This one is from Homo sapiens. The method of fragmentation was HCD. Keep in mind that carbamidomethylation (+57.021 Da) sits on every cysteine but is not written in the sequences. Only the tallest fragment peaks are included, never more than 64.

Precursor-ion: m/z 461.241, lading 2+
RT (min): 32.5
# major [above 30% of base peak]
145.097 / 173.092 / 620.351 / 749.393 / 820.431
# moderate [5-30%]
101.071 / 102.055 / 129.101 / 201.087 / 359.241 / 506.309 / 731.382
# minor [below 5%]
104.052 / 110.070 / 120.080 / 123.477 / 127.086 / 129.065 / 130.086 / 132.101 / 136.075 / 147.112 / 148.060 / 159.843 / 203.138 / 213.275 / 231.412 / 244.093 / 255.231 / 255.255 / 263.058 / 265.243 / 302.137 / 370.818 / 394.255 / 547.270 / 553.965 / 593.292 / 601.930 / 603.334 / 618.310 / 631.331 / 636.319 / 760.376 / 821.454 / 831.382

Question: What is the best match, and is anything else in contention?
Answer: TAENFRAL - high

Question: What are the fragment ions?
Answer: 132.101 (y1); 203.138 (y2); 359.241 (y3); 506.309 (y4); 620.351 (y5); 749.393 (y6); 820.431 (y7); 173.092 (b2); 302.137 (b3); 731.382 (y6-H2O); 145.097 (a2); 201.087 (int AE); 244.093 (int EN); 102.055 (imm(E)); 120.080 (imm(F))

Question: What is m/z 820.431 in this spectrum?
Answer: The m/z 820.431 peak is y7, meaning the last 7 residues (AENFRAL), charge 1+.

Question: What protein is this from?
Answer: Peptidyl-prolyl cis-trans isomerase F, mitochondrial (PPIF, P30405), residues 74 to 81 (not unique: other genes encoding it, 10).